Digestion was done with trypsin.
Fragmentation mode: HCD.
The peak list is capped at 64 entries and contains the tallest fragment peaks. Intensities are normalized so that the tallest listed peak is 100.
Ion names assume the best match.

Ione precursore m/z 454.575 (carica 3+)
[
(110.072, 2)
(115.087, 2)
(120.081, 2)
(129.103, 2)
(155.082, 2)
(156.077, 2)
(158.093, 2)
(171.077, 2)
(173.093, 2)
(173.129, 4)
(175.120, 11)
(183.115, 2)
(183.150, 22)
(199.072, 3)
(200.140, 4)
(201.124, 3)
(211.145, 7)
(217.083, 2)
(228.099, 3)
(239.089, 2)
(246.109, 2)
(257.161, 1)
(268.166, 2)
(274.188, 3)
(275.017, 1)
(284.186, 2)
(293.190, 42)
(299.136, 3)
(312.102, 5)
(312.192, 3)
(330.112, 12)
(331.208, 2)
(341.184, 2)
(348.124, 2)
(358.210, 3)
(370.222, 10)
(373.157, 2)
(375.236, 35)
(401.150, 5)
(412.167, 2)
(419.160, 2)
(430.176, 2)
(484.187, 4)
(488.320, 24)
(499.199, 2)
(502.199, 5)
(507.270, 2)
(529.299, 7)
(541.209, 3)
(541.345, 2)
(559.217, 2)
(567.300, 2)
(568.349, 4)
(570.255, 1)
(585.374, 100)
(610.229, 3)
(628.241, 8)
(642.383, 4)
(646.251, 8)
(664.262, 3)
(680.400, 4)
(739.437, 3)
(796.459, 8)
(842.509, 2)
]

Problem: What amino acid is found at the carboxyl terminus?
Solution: Arginine (R).

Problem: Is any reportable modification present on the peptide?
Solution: None.

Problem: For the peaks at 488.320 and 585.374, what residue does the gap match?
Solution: Subtraction gives 97.054, which matches the residue mass of proline (P) (97.053).

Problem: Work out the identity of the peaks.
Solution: y1 (175.120); y2 (274.188); y3 (375.236); y4 (488.320); y5 (585.374); y5++ (293.190); y8 (842.509); b2 (217.083); b3 (348.124); b4 (419.160); b7 (664.262); y1-NH3 (158.093); y2-NH3 (257.161); y3-NH3 (358.210); y5-NH3 (568.349); y5-H2O++ (284.186); b2-H2O (199.072); b3-H2O (330.112); b4-H2O (401.150); b5-H2O (502.199); b6-H2O (559.217); b7-H2O (646.251); internal-AT-H2O (155.082); internal-AT (173.093); internal-SI-CO (173.129); internal-SI-H2O (183.115); internal-IP-CO (183.150); internal-SI (201.124); internal-IP (211.145); internal-TGS-H2O (228.099); internal-TGS (246.109); internal-PIT (312.192)

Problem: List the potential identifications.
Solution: ESMATGSIPITVR, secure

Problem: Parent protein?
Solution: DNA replication licensing factor MCM2 (MCM2, P49736), residues 753 to 765.

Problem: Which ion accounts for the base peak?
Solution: m/z 585.374 = y5; the last 5 residues (PITVR), charge 1+.

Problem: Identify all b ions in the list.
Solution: b2, b3, b4 and b7.

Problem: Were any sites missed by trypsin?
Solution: Zero.